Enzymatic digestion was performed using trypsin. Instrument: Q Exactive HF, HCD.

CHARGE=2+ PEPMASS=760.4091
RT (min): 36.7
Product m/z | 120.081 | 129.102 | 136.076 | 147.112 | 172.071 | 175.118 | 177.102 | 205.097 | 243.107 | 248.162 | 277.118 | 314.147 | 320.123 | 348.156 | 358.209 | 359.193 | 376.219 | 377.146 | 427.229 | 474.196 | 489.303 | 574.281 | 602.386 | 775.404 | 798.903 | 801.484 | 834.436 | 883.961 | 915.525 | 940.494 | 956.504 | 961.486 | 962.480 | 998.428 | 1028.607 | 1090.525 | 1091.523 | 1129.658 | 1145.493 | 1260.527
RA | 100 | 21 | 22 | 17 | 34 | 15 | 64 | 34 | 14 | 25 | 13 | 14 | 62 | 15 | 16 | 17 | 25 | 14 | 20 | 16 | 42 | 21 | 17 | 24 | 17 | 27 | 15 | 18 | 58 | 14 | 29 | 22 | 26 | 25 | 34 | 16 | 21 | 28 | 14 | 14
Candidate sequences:
1. GFDATINAQIIQTK (0.99)
PTMs: none; Formula: C67H110N18O22; Precursor error: -0.4 ppm; Backbone bonds with an ion: 11 of 13
Interpreted peaks: [(120.08, "Imm-F"), (129.10, "y1-H2O"), (147.11, "y1"), (177.10, "a2"), (205.10, "b2"), (248.16, "y2"), (314.15, "int. NAQ"), (320.12, "b3"), (358.21, "y3-H2O"), (359.19, "y3-NH3"), (376.22, "y3"), (427.23, "int. INAQ"), (474.20, "b5-H2O"), (489.30, "y4"), (602.39, "y5"), (801.48, "y7"), (915.53, "y8"), (1028.61, "y9"), (1129.66, "y10")]